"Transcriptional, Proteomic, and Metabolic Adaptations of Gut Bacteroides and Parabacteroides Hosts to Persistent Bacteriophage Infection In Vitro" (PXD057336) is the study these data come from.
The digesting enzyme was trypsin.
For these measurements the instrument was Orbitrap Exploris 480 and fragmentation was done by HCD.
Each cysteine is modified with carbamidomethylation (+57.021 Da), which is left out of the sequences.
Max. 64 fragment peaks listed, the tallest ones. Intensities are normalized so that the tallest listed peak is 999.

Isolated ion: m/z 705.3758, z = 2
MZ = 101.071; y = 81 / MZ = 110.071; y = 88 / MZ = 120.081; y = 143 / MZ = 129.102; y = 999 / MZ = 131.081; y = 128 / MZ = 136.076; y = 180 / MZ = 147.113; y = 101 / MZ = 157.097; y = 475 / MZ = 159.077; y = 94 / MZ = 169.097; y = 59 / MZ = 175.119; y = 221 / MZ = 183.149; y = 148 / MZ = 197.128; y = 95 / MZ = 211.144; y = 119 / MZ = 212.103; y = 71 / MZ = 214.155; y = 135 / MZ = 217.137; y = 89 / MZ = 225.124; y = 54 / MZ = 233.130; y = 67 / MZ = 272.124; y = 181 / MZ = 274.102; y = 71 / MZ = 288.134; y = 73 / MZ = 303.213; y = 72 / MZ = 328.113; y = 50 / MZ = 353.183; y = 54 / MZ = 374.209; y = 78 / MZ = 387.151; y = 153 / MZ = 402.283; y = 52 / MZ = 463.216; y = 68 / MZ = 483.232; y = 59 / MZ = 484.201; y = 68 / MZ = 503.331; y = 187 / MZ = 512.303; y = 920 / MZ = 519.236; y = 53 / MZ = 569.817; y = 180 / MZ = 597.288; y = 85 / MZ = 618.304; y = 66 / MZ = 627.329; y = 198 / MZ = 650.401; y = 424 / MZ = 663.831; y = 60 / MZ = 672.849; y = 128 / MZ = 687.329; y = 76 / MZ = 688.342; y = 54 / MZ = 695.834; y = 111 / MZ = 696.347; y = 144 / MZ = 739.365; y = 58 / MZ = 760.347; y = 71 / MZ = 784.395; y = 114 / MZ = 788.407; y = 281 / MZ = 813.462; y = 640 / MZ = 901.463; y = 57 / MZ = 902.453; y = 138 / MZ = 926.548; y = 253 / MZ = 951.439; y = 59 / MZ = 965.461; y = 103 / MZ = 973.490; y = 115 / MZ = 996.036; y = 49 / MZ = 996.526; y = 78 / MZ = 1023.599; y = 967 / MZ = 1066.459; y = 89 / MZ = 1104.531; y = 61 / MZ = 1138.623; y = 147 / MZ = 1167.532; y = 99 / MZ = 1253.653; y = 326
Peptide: GVDDPLYFTVKR
Confidence in the match: very high
Elemental formula: C65H100N16O19
Backbone bonds with an ion: 10 of 11
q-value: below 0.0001
Measured neutral mass: 1408.737 Da
Order taken from the database: G1-V2
Marked peaks:
| m/z | ion |
|---|---|
| 120.081 | imm F |
| 129.102 | a2 |
| 136.076 | imm Y |
| 157.097 | b2 |
| 175.119 | y1 |
| 183.149 | internal PL-CO |
| 211.144 | internal PL |
| 272.124 | b3 |
| 303.213 | y2 |
| 328.113 | internal DDP |
| 374.209 | internal PLY |
| 387.151 | b4 |
| 402.283 | y3 |
| 484.201 | b5 |
| 503.331 | y4 |
| 512.303 | y8 2+ |
| 569.817 | y9 2+ |
| 597.288 | b6 |
| 627.329 | y10 2+ |
| 650.401 | y5 |
| 760.347 | b7 |
| 813.462 | y6 |
| 926.548 | y7 |
| 1023.599 | y8 |
| 1138.623 | y9 |
| 1253.653 | y10 |
Probably mixed in: ASFMANPSMINAR/2 at m/z 705.34, with b2 159.077, y7 788.407, y8 902.453, y9 973.490, y10 1104.531